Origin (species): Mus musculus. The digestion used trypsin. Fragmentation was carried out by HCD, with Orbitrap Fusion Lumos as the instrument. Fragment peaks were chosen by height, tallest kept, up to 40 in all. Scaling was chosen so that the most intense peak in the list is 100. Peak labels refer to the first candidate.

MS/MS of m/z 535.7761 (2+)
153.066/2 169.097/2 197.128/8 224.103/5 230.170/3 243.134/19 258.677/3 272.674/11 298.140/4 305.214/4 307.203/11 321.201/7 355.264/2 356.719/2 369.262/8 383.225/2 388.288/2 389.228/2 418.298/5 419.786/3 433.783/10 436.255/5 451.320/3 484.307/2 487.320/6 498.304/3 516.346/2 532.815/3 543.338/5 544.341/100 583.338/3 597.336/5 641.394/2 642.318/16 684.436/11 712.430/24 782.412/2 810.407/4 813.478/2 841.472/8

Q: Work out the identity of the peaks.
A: {"b1+": 418.298, "b3+": 642.318, "b5+": 810.407, "y2-H2O+": 243.134, "b2-H3PO4+": 487.320, "b3-H3PO4+": 544.341, "b4-H3PO4+": 641.394, "b5-H3PO4+": 712.430, "b6-H3PO4+": 841.472, "a5+": 782.412, "int. PA": 169.097, "int. PAE": 298.140, "intact tag": 305.214}

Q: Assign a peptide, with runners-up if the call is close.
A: [TMTpro]-LS[Phospho]GPAEL (confidence 99%)